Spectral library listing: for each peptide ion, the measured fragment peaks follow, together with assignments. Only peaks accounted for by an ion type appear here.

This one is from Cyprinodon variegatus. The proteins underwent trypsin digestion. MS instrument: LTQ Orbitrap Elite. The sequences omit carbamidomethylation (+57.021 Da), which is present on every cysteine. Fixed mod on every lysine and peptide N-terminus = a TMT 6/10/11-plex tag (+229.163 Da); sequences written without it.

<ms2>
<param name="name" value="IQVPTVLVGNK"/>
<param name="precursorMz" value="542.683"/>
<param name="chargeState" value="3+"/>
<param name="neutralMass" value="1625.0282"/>
<peak_mz>230.170 315.259 343.255 376.275 471.313 490.318 547.340 570.381 646.409 750.472 759.494 768.478 867.549</peak_mz>
<relInt>64 11 12 21 64 21 58 100 30 43 11 30 28</relInt>
<ann>"cleaved tag" "a1" "b1" "y1" "b2" "y2" "y3" "b3" "y4" "b5-H2O" "y5" "b5" "b6"</ann>
</ms2>
Certainty: firm

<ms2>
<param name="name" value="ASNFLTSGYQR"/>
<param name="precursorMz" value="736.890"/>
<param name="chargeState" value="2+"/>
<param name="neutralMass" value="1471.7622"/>
<peak_mz>101.071 112.087 120.081 136.076 158.093 175.119 230.170 246.108 273.213 286.151 301.207 303.178 308.124 349.151 360.244 375.202 388.240 409.173 436.183 449.213 466.241 474.286 502.282 506.235 523.263 593.267 610.295 621.356 649.350 694.313 711.343 734.439 762.436 824.426 845.471 863.485 922.514 950.512 971.492 979.538 989.525 1007.534 1085.540 1172.568 1472.768</peak_mz>
<relInt>11 8 25 64 11 66 100 5 39 29 36 9 4 23 12 4 17 4 3 9 8 18 62 4 10 5 18 45 84 4 18 14 33 15 5 16 5 7 10 4 7 22 11 31 60</relInt>
<ann>"imm Q" "imm R-NH3" "imm F" "imm Y" "y1-NH3" "y1" "cleaved tag" "TSG internal" "a1" "y2-NH3" "b1" "y2" "SGY internal" "SNF internal" "a2" "NFL internal" "b2" "TSGY internal" "SGYQ internal" "y3-NH3" "y3" "a3" "b3" "y4-NH3" "y4" "y5-NH3" "y5" "a4" "b4" "y6-NH3" "y6" "a5" "b5" "y7" "b6-H2O" "b6" "a7" "b7" "y8" "a8" "b8-H2O" "b8" "y9" "y10" "parent"</ann>
</ms2>
Certainty: firm